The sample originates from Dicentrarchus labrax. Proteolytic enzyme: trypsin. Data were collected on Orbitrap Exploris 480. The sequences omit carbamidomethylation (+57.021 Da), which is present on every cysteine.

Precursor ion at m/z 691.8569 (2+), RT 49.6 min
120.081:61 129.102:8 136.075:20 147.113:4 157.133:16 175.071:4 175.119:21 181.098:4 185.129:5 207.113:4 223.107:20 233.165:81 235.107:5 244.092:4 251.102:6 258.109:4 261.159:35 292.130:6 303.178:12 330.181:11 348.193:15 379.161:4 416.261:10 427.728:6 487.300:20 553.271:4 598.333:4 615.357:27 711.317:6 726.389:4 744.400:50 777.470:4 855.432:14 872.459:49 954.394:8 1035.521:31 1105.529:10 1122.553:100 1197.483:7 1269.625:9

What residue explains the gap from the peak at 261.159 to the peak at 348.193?
Gap of 87.034 observed, consistent with residue mass 87.032 for serine (S).

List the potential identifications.
LFSYQEQALQR, 0.99

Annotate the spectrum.
y1 175.12
y2 303.18
y3 416.26
y4 487.30
y5 615.36
y6 744.40
y7 872.46
y8 1035.52
y9 1122.55
y10 1269.63
b2 261.16
b3 348.19
y5-NH3 598.33
y6-H2O 726.39
y7-NH3 855.43
y7-H2O++ 427.73
y9-NH3 1105.53
y9-NH3++ 553.27
b3-H2O 330.18
a2 233.17
int AL-CO 157.13
int AL 185.13
int FS-CO 207.11
int SY-CO 223.11
int FS 235.11
int SY 251.10
int QE 258.11
int YQ 292.13
int SYQ 379.16
F immonium 120.08
Y immonium 136.08